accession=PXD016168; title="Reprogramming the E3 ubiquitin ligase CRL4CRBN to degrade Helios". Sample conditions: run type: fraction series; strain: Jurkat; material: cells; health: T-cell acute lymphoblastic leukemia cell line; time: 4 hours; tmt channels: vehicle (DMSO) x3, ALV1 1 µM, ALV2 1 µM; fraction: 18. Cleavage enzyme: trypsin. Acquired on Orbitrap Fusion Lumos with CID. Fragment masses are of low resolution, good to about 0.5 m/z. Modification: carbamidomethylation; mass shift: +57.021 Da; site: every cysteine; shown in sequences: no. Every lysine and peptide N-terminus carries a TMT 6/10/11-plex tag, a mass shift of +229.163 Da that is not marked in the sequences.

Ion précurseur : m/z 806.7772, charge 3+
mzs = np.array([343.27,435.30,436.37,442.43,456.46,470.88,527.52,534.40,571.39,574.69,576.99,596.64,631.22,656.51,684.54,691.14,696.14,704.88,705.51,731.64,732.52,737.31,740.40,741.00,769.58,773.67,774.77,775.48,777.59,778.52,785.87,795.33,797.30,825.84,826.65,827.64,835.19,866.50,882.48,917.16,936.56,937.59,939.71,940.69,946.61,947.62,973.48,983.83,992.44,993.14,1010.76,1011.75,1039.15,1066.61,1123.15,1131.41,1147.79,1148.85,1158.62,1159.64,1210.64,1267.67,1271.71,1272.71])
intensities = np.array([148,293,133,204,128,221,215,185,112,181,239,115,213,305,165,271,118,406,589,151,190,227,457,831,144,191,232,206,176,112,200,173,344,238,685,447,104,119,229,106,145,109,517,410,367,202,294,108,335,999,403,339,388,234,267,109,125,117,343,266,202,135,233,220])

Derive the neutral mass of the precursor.
Applying (m/z − 1.00728) × 3 yields 2417.310 Da.

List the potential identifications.
NNICSQPDLHAIGLSIIPAR (almost certain)

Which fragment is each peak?
y3 (343.27); y4 (456.46); b3 (571.39); y11 2+ (574.69); y12 2+ (631.22); y6 (656.51); b10-H2O 2+ (696.14); b10 2+ (704.88); b11-H2O 2+ or b4 (731.64); y14 2+ (737.31); b11 2+ (740.40); y7 (769.58); b12 2+ (797.30); b13 2+ (825.84); y8 (826.65); y8 13C (827.64); y9 (939.71); b6 (946.61); b6 13C (947.62); y10 (1010.76); y11 (1147.79); b8 (1158.62); b8 13C (1159.64); b9 (1271.71); b9 13C (1272.71)

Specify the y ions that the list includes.
y3, y4, y6, y7, y8, y9, y10, y11, y12 and y14.

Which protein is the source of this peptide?
DNA repair protein complementing XP-C cells (XPC, Q01831), residues 221 to 240.

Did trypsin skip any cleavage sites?
Missed sites: 0.